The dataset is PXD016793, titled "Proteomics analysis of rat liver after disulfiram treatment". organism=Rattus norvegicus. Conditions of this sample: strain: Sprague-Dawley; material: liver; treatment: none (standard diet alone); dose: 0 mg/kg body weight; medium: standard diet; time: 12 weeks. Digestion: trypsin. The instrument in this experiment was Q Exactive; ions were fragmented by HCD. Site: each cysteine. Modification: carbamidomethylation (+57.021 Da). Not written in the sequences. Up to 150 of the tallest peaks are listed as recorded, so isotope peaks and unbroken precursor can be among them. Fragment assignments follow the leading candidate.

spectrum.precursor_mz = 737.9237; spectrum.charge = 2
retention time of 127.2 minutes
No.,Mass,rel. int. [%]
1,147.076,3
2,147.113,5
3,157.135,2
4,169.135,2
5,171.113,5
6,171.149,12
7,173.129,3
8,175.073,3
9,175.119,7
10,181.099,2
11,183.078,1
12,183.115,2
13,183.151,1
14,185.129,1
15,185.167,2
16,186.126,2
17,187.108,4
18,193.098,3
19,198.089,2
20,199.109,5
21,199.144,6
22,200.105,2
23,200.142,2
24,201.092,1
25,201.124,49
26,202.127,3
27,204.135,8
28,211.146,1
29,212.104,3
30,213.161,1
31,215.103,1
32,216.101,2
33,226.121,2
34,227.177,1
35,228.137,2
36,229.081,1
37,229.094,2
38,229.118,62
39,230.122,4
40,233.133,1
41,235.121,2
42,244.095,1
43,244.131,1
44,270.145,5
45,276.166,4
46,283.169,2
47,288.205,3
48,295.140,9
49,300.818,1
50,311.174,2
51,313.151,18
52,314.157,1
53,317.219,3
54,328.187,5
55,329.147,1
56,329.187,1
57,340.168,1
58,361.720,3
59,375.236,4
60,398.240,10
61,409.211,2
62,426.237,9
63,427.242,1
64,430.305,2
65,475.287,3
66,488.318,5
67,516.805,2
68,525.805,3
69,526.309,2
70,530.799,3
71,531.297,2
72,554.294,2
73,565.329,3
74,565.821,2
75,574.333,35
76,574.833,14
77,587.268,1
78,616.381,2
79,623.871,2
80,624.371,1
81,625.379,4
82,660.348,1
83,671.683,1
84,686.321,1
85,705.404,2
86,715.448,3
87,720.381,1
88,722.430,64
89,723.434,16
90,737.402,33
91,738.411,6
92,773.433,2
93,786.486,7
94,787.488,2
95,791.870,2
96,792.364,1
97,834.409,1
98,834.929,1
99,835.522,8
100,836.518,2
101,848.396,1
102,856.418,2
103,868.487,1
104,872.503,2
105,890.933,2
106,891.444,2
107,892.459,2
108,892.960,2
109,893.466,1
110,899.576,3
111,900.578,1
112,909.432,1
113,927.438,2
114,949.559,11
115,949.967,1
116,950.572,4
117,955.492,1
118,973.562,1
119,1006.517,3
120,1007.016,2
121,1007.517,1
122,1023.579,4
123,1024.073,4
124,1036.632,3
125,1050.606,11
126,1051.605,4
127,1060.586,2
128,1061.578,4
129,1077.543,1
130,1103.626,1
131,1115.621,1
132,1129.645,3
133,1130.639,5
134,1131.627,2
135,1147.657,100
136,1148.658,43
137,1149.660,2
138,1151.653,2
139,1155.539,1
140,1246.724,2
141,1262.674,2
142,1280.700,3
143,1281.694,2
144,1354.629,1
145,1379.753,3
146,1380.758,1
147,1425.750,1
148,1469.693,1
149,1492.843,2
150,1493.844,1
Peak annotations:
171.113 int PT-CO
175.119 y1
181.099 int PT-H2O
183.151 int LP-CO
185.167 int LV-CO
199.109 int PT
201.124 a2
202.127 a2 isotope
211.146 int LP
213.161 int LV
228.137 int NL
229.118 b2
230.122 b2 isotope
235.121 int PH
276.166 y2
295.140 int PTN-H2O
313.151 int PTN
314.157 int PTN isotope
328.187 b3
329.187 b3 isotope
361.720 y6²⁺
375.236 y3
426.237 int PTNL
427.242 int PTNL isotope
475.287 y8²⁺
488.318 y4
516.805 y9-H2O²⁺
525.805 y9²⁺
526.309 y9²⁺ isotope
565.329 y10-H2O²⁺
565.821 y10-NH3²⁺
574.333 y10²⁺
574.833 y10²⁺ isotope
623.871 y11²⁺
624.371 y11²⁺ isotope
625.379 y5
660.348 int PTNLPH
705.404 y6-NH3
722.430 y6
723.434 y6 isotope
835.522 y7
836.518 y7 isotope
949.559 y8
1050.606 y9
1051.605 y9 isotope
1129.645 y10-H2O
1130.639 y10-NH3
1147.657 y10
1148.658 y10 isotope
1149.660 y10 2nd isotope
1246.724 y11
Matches:
1) DLVPTNLPHLVTR	0.99
Formula: C66H111N19O19
Calculated monoisotopic mass: 1473.8304 Da
Precursor error: +1.7 ppm
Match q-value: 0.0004
Species: Rattus norvegicus
Precursor neutral mass: 1473.833 Da
Termini: one end was not made by the enzyme
Residues whose order the peaks leave open: D1-L2